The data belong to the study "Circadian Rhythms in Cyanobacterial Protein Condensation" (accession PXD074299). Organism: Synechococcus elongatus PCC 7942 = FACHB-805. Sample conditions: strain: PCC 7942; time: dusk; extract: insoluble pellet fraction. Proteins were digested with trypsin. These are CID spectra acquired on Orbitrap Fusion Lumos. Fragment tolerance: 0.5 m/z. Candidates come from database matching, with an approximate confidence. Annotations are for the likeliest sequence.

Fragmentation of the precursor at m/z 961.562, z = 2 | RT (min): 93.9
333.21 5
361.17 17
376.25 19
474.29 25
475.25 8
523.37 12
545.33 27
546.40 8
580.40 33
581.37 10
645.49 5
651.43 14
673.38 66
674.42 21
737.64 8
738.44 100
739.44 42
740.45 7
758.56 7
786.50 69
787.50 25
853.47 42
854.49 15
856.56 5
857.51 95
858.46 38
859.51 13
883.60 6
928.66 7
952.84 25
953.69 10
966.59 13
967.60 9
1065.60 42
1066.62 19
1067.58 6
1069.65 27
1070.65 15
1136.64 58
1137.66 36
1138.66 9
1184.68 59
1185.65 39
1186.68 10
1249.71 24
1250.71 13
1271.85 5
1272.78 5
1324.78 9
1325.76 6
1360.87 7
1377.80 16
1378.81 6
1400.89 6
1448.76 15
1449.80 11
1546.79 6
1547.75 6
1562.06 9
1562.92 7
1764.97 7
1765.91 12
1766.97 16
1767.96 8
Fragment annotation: 376.25 -> y1; 523.37 -> y2; 580.40 -> y3; 651.43 -> y4; 738.44 -> y5; 853.47 -> y6; 966.59 -> y7; 1065.60 -> y8; 1136.64 -> y9; 1249.71 -> y10; 1377.80 -> y11; 1448.76 -> y12; 1562.06 -> y13; 361.17 -> b1; 474.29 -> b2; 545.33 -> b3; 673.38 -> b4; 786.50 -> b5; 857.51 -> b6; 1069.65 -> b8; 1184.68 -> b9; 1271.85 -> b10; 1546.79 -> b13; 1360.87 -> y11-NH3; 1324.78 -> b11-H2O; 333.21 -> a1; 645.49 -> a4; 758.56 -> a5; 928.66 -> a7; 952.84 -> precursor-H2O++; 475.25 -> b2 isotope; 546.40 -> b3 isotope; 581.37 -> y3 isotope; 674.42 -> b4 isotope; 739.44 -> y5 isotope; 787.50 -> b5 isotope; 854.49 -> y6 isotope; 858.46 -> b6 isotope; 967.60 -> y7 isotope; 1066.62 -> y8 isotope; 1070.65 -> b8 isotope; 1137.66 -> y9 isotope; 1185.65 -> b9 isotope; 1250.71 -> y10 isotope; 1378.81 -> y11 isotope; 1449.80 -> y12 isotope; 1547.75 -> b13 isotope; 1562.92 -> y13 isotope
Proposed peptide: [+229.1629]-MLAQLAVLDSAGFK[+229.1629] (confident, 99%)
Modifications: a TMT 6/10/11-plex tag on the N-terminus and a TMT 6/10/11-plex tag on K14
Molecular formula: C82[13C]8H150N18[15N]2O23S
Calculated monoisotopic mass: 1921.1113 Da
Intensity explained: 90%
Bonds covered: 13 of 13
Source protein: Large ribosomal subunit protein bL20 (rplT, Q31NR2)
Protein's organism: Synechococcus elongatus
Neutral mass: 1921.109 Da
Order taken from the database: none